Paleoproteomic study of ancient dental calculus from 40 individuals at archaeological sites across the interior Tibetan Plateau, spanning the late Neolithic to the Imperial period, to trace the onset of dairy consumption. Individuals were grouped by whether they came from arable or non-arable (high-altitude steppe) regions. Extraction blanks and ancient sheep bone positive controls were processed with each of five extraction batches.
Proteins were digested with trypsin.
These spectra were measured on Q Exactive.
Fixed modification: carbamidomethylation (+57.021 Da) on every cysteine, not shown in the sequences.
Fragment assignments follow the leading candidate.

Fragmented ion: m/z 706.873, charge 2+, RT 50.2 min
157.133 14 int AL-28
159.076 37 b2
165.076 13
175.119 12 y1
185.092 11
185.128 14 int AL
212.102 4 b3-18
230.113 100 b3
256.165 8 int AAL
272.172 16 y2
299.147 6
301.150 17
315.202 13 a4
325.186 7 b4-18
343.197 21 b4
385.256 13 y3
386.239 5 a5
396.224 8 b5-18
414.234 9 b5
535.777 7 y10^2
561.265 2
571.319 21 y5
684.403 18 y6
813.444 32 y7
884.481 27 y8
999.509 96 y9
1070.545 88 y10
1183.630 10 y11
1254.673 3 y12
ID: SAALAN(deam)AELGELPR, 0.99
Elemental formula: C60H101N17O22
Observed mass: 1411.731 Da